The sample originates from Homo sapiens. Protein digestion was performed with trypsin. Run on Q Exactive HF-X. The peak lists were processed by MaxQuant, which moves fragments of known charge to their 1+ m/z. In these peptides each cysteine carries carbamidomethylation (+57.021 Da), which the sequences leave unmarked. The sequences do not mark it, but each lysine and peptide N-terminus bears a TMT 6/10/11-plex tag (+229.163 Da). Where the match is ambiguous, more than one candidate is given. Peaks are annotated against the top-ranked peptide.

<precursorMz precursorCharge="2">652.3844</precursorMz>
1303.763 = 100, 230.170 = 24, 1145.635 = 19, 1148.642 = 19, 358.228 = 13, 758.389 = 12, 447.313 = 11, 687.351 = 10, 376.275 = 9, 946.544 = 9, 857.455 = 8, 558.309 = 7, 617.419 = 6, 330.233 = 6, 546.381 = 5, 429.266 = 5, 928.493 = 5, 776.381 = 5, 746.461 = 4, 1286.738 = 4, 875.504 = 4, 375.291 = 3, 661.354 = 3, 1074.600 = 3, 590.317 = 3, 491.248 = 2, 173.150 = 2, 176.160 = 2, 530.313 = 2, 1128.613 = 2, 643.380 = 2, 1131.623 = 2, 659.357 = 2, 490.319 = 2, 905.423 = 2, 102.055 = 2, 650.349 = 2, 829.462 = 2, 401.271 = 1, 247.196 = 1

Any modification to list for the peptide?
No reportable modification.

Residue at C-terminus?
It is lysine (K).

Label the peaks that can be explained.
1303.763	parent
230.170	whole tag
358.228	b1
758.389	b5
447.313	y2
687.351	b4
376.275	y1
946.544	y7
857.455	b6
558.309	b3
617.419	y4
330.233	a1
546.381	y3
429.266	b2
928.493	b7
746.461	y5
875.504	y6
530.313	a3
643.380	parent-H2O++
659.357	a4
102.055	imm(E)
829.462	a6
401.271	a2

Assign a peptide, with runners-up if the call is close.
QAEEAVAK [0.99]